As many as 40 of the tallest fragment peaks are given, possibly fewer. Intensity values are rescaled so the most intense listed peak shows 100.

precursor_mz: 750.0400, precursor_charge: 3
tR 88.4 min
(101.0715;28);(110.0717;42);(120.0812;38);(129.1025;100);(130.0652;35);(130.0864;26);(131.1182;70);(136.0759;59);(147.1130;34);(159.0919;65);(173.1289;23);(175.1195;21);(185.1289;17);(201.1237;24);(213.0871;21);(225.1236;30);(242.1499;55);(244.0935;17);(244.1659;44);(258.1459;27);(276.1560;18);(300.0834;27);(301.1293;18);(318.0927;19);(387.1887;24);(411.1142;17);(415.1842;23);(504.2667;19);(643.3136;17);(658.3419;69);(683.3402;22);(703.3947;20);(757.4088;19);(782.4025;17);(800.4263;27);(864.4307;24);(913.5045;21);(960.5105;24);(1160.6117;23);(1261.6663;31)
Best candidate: LQDDSVETVTSIEQAKVEEK
Conf.: 0.90
Other possibilities: none close
Modifications: none; Elemental formula: C94H158N24O39; Monoisotopic mass: 2247.1118 Da; From protein: Protein farnesyltransferase subunit beta (FNTB, P49356); Protein positions: 35-54; Order not fixed by the main ion series: L1-Q2, D3-V9, S11-Q14, A15-K16, V17-E18
Assignments:
147.1130  y(1)
276.1560  y(2)
504.2667  y(4)
703.3947  y(6)
1160.6117  y(10)
1261.6663  y(11)
242.1499  b(2)
129.1025  y(1)-H2O
130.0864  y(1)-NH3
258.1459  y(2)-H2O
387.1887  y(3)-H2O
225.1236  b(2)-NH3
300.0834  int(DDS-H2O)
318.0927  int(DDS)
101.0715  imm Q

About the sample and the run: organism=Homo sapiens. Experimental condition: material: primary fibroblasts; treatment: interleukin 1-beta; extract: cytoplasmic fraction; method: Q Exactive, data-dependent, label-free. Proteins were subjected to digestion with trypsin. Fragmentation used: HCD.